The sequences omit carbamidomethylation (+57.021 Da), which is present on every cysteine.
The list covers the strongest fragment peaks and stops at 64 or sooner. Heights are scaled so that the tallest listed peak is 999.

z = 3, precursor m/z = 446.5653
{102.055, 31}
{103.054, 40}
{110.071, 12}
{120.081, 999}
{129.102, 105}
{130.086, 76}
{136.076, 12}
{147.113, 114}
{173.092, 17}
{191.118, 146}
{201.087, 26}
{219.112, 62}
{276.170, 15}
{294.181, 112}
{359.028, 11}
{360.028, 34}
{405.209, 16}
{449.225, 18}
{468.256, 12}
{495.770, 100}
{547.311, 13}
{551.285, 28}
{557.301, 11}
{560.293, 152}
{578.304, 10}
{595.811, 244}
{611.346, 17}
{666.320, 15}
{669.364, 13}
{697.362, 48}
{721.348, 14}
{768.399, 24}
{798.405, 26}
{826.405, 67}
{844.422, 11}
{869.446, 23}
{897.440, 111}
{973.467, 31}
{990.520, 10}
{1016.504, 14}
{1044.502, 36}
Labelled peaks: y1 +K = 147.11; y2 +F = 294.18; y6 = 721.35; y8²⁺ +LR = 495.77; y9²⁺ +E = 560.29; y10²⁺ +A = 595.81; b2 +FA = 219.11; b9 = 1044.50; y1-H2O = 129.10; y1-NH3 = 130.09; y2-H2O = 276.17; y3-H2O = 405.21; y9-H2O²⁺ = 551.29; a2 = 191.12; int AE-CO = 173.09; int AE = 201.09; imm(E) = 102.06; imm(F) = 120.08
Shortlist:
1. FAELRSPNEFK, 99%
Mods: none
Molecular formula: C61H92N16O18
Theoretical neutral mass: 1336.6776 Da
Matched intensity: 80%
Protein: Cytosolic non-specific dipeptidase (CNDP2, Q96KP4)
Observed mass: 1336.674 Da

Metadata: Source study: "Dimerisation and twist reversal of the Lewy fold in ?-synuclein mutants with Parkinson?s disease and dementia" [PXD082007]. Taxonomy: Homo sapiens. The sample: material: brain; extract: sarkosyl-insoluble fraction; method: label-free LC-MS/MS, Q Exactive Plus. The peptides come from proteins digested with trypsin. Fragment ions were generated by HCD.